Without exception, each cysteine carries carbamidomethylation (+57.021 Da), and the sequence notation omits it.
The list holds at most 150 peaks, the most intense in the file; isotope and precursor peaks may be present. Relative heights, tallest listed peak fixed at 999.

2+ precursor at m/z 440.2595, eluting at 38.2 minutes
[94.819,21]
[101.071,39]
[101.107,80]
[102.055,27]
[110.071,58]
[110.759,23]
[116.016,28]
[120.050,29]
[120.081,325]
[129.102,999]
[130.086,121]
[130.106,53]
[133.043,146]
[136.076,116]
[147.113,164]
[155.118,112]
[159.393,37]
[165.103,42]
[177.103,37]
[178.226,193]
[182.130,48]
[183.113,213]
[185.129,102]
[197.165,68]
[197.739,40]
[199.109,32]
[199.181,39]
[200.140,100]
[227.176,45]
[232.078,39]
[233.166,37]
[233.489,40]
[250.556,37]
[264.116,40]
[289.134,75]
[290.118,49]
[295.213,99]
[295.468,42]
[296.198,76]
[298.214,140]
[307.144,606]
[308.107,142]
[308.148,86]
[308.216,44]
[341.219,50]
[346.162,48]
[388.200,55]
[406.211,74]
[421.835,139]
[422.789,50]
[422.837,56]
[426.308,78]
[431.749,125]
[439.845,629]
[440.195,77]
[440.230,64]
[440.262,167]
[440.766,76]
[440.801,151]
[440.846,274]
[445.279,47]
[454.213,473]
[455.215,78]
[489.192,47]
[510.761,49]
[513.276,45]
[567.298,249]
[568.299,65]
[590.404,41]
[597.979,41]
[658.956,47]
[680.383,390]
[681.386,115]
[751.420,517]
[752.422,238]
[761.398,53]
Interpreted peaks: y1 +K at 147.11 | y2 +C at 307.14 | y3 +F at 454.21 | y4 +L at 567.30 | y5 +L at 680.38 | y6 +A at 751.42 | b2 +KA at 200.14 | b4 +LL at 426.31 | y1-H2O at 129.10 | y1-NH3 at 130.09 | y2-H2O at 289.13 | y2-NH3 at 290.12 | b2-H2O at 182.13 | b2-NH3 at 183.11 | b3-H2O at 295.21 | b3-NH3 at 296.20 | a1 at 101.11 | prec-NH3²⁺ at 431.75 | prec²⁺ at 440.26 | int AL at 185.13 | int LL-CO at 199.18 | int LL at 227.18 | int ALL at 298.21 | int FC at 308.11 | int ALLF at 445.28 | imm(F) at 120.08 | imm(C(cam)) at 133.04 | y1-H2O M+1 at 130.11 | y2 M+1 at 308.15 | prec²⁺ M+1 at 440.77 | y3 M+1 at 455.22 | y4 M+1 at 568.30 | y5 M+1 at 681.39 | y6 M+1 at 752.42
Candidate peptides:
  KALLFCK: firm
Modifications: only the fixed ones; Formula: C41H70N10O9S; Calculated monoisotopic mass: 878.5048 Da; Precursor error: -0.4 ppm; Matched intensity: 67%; Backbone bonds with an ion: 6 of 6; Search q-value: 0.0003; From protein: Eukaryotic translation initiation factor 3 subunit A (PBANKA_1428700, A0A509AUK4); Position in protein: 180-186; Species: Plasmodium berghei; Neutral mass: 878.504 Da

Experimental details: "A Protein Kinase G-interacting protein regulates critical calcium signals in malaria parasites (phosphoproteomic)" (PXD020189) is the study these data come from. The sample under study is from Plasmodium berghei ANKA. Sample conditions: strain: ANKA. The digesting enzyme was trypsin. Analysis was carried out on Orbitrap Fusion Lumos.